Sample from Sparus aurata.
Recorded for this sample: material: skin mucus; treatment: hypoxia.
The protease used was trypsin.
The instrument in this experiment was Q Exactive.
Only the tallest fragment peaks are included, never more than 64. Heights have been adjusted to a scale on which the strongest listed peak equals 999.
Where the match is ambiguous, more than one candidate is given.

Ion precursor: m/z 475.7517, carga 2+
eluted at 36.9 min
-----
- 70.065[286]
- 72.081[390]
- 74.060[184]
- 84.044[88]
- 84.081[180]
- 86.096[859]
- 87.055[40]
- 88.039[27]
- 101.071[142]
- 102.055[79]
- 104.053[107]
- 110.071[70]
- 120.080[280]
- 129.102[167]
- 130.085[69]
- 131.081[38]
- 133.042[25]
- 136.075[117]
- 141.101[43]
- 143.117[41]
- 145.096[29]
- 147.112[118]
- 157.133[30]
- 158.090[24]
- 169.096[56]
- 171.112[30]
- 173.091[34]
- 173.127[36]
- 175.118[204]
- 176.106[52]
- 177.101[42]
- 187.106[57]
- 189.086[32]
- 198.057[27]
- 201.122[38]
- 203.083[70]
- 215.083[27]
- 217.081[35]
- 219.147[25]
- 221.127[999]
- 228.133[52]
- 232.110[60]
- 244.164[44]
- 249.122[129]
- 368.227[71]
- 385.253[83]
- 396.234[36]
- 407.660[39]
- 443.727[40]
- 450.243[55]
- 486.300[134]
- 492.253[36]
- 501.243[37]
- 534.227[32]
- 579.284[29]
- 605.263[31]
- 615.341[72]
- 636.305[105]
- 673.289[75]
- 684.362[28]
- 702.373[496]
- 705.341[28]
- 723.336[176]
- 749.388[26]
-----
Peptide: TFSETPIR (confidence 99%)
Molecular formula: C42H67N11O14
Theoretical neutral mass: 949.4869 Da
Precursor error: +2.1 ppm
Backbone bonds with an ion: 5 of 7
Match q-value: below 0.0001
Neutral mass: 949.489 Da
Order taken from the database: T1-F2, P6-I7
Explained peaks:
-----
- 70.065[286] (immonium P)
- 72.081[390] (unknown)
- 74.060[184] (a1)
- 84.044[88] (immonium E-H2O)
- 84.081[180] (unknown)
- 86.096[859] (immonium L/I)
- 87.055[40] (unknown)
- 88.039[27] (unknown)
- 101.071[142] (unknown)
- 102.055[79] (immonium E)
- 104.053[107] (unknown)
- 110.071[70] (unknown)
- 120.080[280] (immonium F)
- 129.102[167] (unknown)
- 130.085[69] (unknown)
- 131.081[38] (unknown)
- 133.042[25] (unknown)
- 136.075[117] (unknown)
- 141.101[43] (unknown)
- 143.117[41] (unknown)
- 145.096[29] (unknown)
- 147.112[118] (unknown)
- 157.133[30] (unknown)
- 158.090[24] (y1-NH3)
- 169.096[56] (unknown)
- 171.112[30] (unknown)
- 173.091[34] (unknown)
- 173.127[36] (unknown)
- 175.118[204] (y1)
- 176.106[52] (unknown)
- 177.101[42] (unknown)
- 187.106[57] (unknown)
- 189.086[32] (internal SE-CO)
- 198.057[27] (unknown)
- 201.122[38] (unknown)
- 203.083[70] (unknown)
- 215.083[27] (unknown)
- 217.081[35] (internal SE)
- 219.147[25] (unknown)
- 221.127[999] (a2)
- 228.133[52] (unknown)
- 232.110[60] (unknown)
- 244.164[44] (unknown)
- 249.122[129] (b2)
- 368.227[71] (y3-NH3)
- 385.253[83] (y3)
- 396.234[36] (unknown)
- 407.660[39] (unknown)
- 443.727[40] (unknown)
- 450.243[55] (unknown)
- 486.300[134] (y4)
- 492.253[36] (unknown)
- 501.243[37] (unknown)
- 534.227[32] (unknown)
- 579.284[29] (unknown)
- 605.263[31] (unknown)
- 615.341[72] (y5)
- 636.305[105] (unknown)
- 673.289[75] (unknown)
- 684.362[28] (y6-H2O)
- 702.373[496] (y6)
- 705.341[28] (unknown)
- 723.336[176] (unknown)
- 749.388[26] (unknown)
-----